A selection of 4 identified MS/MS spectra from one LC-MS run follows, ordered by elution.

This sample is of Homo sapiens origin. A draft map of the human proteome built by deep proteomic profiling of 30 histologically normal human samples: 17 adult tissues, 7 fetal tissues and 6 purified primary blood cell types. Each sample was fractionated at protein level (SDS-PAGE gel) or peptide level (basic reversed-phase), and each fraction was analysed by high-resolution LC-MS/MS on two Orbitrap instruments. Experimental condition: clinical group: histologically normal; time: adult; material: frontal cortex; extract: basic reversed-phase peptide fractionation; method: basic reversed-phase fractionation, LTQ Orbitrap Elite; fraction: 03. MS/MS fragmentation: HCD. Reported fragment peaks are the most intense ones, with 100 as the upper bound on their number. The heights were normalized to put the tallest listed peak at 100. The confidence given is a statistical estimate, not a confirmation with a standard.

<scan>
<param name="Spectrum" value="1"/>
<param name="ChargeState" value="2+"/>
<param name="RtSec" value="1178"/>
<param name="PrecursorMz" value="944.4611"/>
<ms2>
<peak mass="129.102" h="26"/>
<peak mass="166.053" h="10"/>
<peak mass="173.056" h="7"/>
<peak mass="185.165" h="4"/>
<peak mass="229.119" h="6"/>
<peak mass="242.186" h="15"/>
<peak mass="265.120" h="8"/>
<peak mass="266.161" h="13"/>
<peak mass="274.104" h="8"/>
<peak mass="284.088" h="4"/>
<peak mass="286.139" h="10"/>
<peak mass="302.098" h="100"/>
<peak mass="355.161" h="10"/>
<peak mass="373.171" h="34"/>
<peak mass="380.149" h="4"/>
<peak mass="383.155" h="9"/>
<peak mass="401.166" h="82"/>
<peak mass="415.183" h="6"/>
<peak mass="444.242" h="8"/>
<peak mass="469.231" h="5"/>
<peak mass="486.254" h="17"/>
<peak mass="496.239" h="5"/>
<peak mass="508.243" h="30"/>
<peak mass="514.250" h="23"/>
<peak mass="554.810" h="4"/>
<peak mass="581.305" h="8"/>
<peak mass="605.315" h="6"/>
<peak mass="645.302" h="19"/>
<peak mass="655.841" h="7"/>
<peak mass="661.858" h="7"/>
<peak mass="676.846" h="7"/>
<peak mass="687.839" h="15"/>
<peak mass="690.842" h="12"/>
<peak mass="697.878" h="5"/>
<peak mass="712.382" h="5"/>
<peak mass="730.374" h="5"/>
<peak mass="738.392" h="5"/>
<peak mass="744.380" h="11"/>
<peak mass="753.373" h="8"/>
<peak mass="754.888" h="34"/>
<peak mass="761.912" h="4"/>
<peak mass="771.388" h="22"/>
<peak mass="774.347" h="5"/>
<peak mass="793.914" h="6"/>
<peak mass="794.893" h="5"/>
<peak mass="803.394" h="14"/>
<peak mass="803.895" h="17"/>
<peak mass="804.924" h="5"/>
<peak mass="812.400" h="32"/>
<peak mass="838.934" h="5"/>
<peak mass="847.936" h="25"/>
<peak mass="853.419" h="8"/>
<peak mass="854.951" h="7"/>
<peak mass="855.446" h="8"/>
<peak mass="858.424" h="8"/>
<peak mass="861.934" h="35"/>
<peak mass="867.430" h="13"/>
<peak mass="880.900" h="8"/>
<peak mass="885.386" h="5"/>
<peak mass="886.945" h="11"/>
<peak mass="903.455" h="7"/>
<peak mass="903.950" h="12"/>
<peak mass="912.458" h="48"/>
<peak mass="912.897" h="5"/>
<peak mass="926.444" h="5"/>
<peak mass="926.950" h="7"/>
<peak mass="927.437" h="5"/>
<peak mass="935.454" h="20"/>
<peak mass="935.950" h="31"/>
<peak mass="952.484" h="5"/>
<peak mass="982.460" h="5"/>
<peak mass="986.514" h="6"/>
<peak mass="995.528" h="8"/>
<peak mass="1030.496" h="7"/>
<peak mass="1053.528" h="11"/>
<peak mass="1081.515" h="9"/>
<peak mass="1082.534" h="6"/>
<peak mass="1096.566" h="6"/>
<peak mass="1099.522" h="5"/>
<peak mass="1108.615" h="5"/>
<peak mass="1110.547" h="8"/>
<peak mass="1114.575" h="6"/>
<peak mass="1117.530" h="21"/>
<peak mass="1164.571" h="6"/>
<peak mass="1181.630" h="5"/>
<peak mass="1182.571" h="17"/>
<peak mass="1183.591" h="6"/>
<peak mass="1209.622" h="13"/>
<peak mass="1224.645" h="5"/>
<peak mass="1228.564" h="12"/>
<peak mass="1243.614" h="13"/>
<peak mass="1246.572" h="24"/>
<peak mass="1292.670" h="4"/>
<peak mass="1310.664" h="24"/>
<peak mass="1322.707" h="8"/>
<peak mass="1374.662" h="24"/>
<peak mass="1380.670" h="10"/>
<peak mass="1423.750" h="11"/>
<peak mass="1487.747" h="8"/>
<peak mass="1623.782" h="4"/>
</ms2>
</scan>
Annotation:
166.053,y1 +M[Oxidation]
265.120,y2 +V
380.149,y3 +D
508.243,y4 +K
645.302,y5 +H
774.347,y6 +E
1030.496,y8 +KQ
1117.530,y9 +S
1246.572,y10 +E
1374.662,y11 +K
687.839,y11++
1487.747,y12 +I
744.380,y12++
793.914,y13++ +V
886.945,y15++ +GE
173.056,b2 +DG
302.098,b3 +E
401.166,b4 +V
514.250,b5 +I
771.388,b7 +KE
858.424,b8 +S
986.514,b9 +K
1114.575,b10 +Q
1243.614,b11 +E
1380.670,b12 +H
690.842,b12++
754.888,b13++ +K
1623.782,b14 +D
812.400,b14++
861.934,b15++ +V
444.242,y4-CH4SO
581.305,y5-CH4SO
1053.528,y9-CH4SO
1099.522,y9-H2O
1182.571,y10-CH4SO
1228.564,y10-H2O
1310.664,y11-CH4SO
655.841,y11-CH4SO++
1423.750,y12-CH4SO
712.382,y12-CH4SO++
761.912,y13-CH4SO++
854.951,y15-CH4SO++
284.088,b3-H2O
383.155,b4-H2O
496.239,b5-H2O
753.373,b7-H2O
1096.566,b10-H2O
803.394,b14-H2O++
803.895,b14-NH3++
853.419,b15-NH3++
274.104,a3
373.171,a4
486.254,a5
912.458,parent-CH4SO++
935.454,parent-H2O++
935.950,parent-NH3++
229.119,EV internal
242.186,IK internal
266.161,HK internal
286.139,GEV internal
855.446,y15-CH4SO++ isotope
Possible peptides:
  DGEVIKESKQEHKDVM[Oxidation] (confidence 0.99)
Share of listed intensity explained: 77%
Observed mass: 1886.908 Da
Order not shown by the fragments: none

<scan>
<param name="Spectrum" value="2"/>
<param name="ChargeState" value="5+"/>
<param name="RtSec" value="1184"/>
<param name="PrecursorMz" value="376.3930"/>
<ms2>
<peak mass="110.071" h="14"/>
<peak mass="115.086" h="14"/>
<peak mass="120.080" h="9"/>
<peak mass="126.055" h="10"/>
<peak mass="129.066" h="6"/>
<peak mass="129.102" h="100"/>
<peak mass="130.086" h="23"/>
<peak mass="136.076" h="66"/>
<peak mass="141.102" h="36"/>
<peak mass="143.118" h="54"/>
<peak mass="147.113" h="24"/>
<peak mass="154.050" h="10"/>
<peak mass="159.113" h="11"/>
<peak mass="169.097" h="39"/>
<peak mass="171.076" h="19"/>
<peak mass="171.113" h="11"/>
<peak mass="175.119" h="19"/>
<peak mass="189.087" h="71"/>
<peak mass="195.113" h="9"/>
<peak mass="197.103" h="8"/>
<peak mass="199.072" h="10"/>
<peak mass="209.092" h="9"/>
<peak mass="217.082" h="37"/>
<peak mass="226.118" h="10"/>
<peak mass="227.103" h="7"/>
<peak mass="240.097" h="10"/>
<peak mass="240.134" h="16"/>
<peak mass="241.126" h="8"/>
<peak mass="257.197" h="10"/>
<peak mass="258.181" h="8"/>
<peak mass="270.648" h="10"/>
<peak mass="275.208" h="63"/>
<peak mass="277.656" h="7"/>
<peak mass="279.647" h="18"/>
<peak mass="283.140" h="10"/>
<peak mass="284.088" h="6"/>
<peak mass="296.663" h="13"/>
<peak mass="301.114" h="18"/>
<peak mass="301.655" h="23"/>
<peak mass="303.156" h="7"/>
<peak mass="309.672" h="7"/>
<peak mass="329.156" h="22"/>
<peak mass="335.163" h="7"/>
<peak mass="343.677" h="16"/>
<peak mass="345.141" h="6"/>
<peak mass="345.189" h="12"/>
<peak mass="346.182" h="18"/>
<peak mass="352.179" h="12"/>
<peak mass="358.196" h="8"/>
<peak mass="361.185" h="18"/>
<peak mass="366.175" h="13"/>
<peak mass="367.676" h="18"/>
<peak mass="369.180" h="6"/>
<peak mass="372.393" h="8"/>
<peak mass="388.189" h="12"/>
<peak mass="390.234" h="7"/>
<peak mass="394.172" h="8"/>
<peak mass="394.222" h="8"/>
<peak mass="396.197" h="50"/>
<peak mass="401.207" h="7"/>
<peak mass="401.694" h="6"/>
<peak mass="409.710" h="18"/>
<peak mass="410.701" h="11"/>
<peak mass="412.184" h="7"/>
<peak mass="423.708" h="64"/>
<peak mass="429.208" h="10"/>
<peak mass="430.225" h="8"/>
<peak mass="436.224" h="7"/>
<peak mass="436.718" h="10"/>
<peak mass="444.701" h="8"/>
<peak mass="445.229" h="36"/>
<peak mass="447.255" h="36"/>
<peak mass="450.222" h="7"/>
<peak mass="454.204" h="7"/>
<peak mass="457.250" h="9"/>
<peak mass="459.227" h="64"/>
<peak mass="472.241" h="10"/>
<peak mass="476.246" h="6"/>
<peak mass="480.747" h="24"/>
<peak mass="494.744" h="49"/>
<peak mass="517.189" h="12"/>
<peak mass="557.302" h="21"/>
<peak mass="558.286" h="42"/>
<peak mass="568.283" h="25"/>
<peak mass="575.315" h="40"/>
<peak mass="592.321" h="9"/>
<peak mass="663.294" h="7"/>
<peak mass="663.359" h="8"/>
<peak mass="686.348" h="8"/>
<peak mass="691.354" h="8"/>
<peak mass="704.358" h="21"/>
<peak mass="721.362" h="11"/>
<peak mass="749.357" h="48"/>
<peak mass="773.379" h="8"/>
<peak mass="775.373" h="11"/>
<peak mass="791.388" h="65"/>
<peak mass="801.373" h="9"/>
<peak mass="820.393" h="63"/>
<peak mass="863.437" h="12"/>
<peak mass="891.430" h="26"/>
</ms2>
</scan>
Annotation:
147.113,y1 +K
275.208,y2 +K
390.234,y3 +D
447.255,y4 +G
575.315,y5 +Q
704.358,y6 +E
791.388,y7 +S
396.197,y7++
329.156,b3 +GRD
457.250,b4 +K
749.357,b6 +YE
423.708,b7++ +P
459.227,b8++ +A
494.744,b9++ +A
129.102,y1-H2O
130.086,y1-NH3
257.197,y2-H2O
258.181,y2-NH3
430.225,y4-NH3
557.302,y5-H2O
558.286,y5-NH3
279.647,y5-NH3++
686.348,y6-H2O
343.677,y6-H2O++
773.379,y7-H2O
472.241,y9-H2O++
197.103,b2-NH3
301.655,b5-H2O++
366.175,b6-H2O++
450.222,b8-H2O++
721.362,a6
141.102,PA-CO internal
143.118,AV-CO internal
169.097,PA internal
171.113,AV internal
189.087,SE-CO internal
199.072,SE-H2O internal
209.092,EP-H2O internal
217.082,SE internal
227.103,EP internal
240.134,PAA internal
301.114,QGD internal
345.141,SEQ internal
429.208,QGDK internal
136.076,immonium Y
Possible peptides:
  GRDKYEPAAVSEQGDKK (confidence 0.99)
Share of listed intensity explained: 65%
Observed mass: 1876.929 Da
Order not shown by the fragments: G1-D3, Y5-E6

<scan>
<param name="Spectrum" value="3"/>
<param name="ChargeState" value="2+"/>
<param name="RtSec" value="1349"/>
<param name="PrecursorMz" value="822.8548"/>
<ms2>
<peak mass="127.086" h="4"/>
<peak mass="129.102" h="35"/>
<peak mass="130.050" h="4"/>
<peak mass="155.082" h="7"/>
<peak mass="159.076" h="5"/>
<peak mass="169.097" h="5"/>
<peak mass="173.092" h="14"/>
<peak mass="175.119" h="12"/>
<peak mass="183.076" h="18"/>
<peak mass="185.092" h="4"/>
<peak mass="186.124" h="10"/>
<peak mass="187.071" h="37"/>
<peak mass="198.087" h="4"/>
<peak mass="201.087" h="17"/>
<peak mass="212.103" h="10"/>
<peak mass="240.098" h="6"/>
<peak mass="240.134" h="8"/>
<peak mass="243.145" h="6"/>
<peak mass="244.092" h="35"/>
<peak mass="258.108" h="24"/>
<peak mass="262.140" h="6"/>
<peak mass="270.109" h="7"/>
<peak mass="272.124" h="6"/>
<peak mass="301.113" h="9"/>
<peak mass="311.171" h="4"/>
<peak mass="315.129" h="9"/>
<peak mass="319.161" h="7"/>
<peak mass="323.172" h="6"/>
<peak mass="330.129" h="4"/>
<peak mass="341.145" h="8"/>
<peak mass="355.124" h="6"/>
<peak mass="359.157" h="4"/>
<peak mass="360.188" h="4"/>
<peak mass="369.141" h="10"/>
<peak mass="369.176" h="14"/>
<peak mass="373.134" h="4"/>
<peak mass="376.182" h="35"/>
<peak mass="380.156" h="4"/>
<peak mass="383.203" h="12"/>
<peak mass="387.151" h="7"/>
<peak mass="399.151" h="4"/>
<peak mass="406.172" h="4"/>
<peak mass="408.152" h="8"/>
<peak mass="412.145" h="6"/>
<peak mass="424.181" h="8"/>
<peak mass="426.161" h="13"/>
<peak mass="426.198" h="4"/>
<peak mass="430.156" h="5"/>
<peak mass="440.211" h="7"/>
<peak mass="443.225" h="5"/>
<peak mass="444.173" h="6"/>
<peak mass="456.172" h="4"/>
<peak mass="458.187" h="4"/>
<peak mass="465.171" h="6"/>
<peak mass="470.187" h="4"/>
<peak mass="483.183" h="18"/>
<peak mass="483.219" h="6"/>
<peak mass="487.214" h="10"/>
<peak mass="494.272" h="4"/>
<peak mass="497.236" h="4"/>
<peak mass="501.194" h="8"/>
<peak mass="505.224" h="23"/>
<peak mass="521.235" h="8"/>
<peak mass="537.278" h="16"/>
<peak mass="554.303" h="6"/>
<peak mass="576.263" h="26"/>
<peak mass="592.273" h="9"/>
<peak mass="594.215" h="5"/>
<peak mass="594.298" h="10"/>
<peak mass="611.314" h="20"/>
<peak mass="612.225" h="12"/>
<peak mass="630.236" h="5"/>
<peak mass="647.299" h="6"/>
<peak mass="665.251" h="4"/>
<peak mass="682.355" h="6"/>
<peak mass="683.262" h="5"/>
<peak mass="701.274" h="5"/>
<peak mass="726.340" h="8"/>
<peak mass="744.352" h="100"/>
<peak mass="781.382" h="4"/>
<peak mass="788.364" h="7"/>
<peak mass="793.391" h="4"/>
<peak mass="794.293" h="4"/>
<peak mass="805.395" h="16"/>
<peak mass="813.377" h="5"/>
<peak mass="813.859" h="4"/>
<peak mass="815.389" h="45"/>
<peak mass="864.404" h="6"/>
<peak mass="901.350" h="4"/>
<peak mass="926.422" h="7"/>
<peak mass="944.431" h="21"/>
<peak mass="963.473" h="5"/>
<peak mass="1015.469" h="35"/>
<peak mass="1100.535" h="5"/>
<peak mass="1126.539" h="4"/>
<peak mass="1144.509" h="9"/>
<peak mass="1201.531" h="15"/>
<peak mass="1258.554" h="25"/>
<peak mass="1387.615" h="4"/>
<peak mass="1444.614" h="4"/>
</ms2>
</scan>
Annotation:
262.140,y2 +KD
319.161,y3 +G
376.182,y4 +G
505.224,y5 +E
576.263,y6 +A
647.299,y7 +A
744.352,y8 +P
815.389,y9 +A
944.431,y10 +E
1015.469,y11 +A
1144.509,y12 +E
1201.531,y13 +G
1258.554,y14 +G
1444.614,y16 +GE
201.087,b2 +EA
258.108,b3 +G
387.151,b4 +E
444.173,b5 +G
501.194,b6 +G
630.236,b7 +E
701.274,b8 +A
901.350,b10 +EA
359.157,y4-NH3
487.214,y5-H2O
726.340,y8-H2O
926.422,y10-H2O
183.076,b2-H2O
240.098,b3-H2O
369.141,b4-H2O
426.161,b5-H2O
483.183,b6-H2O
612.225,b7-H2O
683.262,b8-H2O
173.092,a2
159.076,GE-CO internal
169.097,AP internal
186.124,GK internal
187.071,GE internal
240.134,APA internal
243.145,GGK internal
244.092,GEG internal
272.124,AEA internal
301.113,GEGG internal
311.171,APAA internal
315.129,AGEG internal
330.129,EAE internal
369.176,AEAP internal
373.134,EGGE internal
426.198,PAAEG internal
483.219,PAAEGG internal
Possible peptides:
  EAGEGGEAEAPAAEGGKD (confidence 0.99)
Share of listed intensity explained: 67%
Observed mass: 1643.695 Da
Order not shown by the fragments: E1-A2, K17-D18

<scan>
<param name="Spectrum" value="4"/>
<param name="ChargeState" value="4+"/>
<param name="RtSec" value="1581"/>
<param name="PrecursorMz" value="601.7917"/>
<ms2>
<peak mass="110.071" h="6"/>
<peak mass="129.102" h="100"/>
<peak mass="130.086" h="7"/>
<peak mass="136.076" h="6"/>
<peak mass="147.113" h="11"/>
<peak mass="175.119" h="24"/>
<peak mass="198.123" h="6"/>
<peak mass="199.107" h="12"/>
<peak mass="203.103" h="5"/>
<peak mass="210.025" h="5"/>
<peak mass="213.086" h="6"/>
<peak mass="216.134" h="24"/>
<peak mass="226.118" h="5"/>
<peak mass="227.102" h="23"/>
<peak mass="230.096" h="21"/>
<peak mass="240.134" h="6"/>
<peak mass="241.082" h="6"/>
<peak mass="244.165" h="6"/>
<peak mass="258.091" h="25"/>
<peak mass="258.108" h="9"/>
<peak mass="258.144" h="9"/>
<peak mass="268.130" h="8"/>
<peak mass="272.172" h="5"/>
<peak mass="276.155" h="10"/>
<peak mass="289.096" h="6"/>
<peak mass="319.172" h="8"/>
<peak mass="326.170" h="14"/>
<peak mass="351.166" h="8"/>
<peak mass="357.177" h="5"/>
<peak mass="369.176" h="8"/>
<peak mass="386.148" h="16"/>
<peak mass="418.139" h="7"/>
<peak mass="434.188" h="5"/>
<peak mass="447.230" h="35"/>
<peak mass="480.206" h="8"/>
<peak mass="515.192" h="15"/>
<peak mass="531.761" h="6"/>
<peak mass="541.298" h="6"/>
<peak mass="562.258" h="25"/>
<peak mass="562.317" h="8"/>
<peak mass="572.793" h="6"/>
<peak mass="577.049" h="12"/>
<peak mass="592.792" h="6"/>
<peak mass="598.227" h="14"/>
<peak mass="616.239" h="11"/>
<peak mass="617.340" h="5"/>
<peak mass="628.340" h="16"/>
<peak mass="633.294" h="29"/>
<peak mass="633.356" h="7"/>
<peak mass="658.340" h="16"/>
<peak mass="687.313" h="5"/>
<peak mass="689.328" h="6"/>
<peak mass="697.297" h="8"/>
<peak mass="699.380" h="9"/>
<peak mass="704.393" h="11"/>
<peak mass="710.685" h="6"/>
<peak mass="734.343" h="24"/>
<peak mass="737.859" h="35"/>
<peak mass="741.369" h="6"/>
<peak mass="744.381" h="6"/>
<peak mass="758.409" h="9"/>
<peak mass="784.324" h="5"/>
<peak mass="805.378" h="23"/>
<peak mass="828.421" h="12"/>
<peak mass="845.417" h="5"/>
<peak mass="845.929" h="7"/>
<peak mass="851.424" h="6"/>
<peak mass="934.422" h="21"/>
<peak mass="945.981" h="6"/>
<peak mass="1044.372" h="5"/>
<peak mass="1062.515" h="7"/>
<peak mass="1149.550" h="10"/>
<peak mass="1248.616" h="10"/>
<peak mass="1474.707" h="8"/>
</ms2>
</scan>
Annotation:
175.119,y1 +R
319.172,y3 +GS
447.230,y4 +Q
562.258,y5 +D
633.294,y6 +A
734.343,y7 +T
805.378,y8 +A
934.422,y9 +E
1062.515,y10 +K
531.761,y10++
1149.550,y11 +S
1248.616,y12 +V
689.328,y13++ +E
1474.707,y14 +P
737.859,y14++
845.417,y16++ +SK
258.091,b2 +PC[Carbamidomethyl]
386.148,b3 +Q
515.192,b4 +E
616.239,b5 +T
598.227,b5-H2O
697.297,b6-H2O
784.324,b7-H2O
230.096,a2
198.123,SK-H2O internal
199.107,PE-CO internal
216.134,SK internal
227.102,PE internal
240.134,KE-H2O internal
258.108,QE internal
258.144,KE internal
289.096,C[Carbamidomethyl]Q internal
326.170,PEV internal
418.139,C[Carbamidomethyl]QE internal
541.298,PEVSK internal
Possible peptides:
  PC[Carbamidomethyl]QETVSKPEVSKEATADQGSR (confidence 0.99)
Share of listed intensity explained: 57%
Observed mass: 2403.138 Da
Order not shown by the fragments: P1-C2, S7-K8, G20-S21